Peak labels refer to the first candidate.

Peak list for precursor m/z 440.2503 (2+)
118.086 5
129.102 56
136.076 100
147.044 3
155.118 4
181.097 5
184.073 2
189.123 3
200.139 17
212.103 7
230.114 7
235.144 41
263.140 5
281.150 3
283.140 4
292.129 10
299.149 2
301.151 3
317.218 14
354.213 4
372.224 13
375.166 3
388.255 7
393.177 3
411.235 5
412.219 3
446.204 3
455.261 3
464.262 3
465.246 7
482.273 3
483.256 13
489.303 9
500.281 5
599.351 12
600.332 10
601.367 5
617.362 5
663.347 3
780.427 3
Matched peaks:
- y1 +V, 118.086
- y2 +A, 189.123
- y3 +K, 317.218
- y4 +A, 388.255
- y5 +T, 489.303
- y6 +Q, 617.362
- y7 +Y, 780.427
- b2 +VY, 263.140
- y6-H2O, 599.351
- y6-NH3, 600.332
- a2, 235.144
- int AK, 200.139
- int QT-H2O, 212.103
- int QT, 230.114
- int QTA-H2O, 283.140
- int YQ, 292.129
- int QTA, 301.151
- int TAKA, 372.224
- int YQT-H2O, 375.166
- int YQT, 393.177
- Imm-Y, 136.076
ID: VYQTAKAV (0.99)
PTMs: none | Error: -0.1 ppm | Share of listed intensity explained: 67% | Bond coverage: 7 of 7 | Taxon: Homo sapiens

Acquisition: organism=Homo sapiens. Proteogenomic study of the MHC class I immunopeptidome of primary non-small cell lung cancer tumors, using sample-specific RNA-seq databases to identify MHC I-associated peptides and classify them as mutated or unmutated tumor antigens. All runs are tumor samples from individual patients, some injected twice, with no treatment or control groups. Sample details: material: lung tumor tissue; clinical group: non-small cell lung carcinoma; extract: MHC class I immunoprecipitation (W6/32), eluted peptides. No digest: the peptides were measured without adding a protease. Analysis was carried out on orbitrap.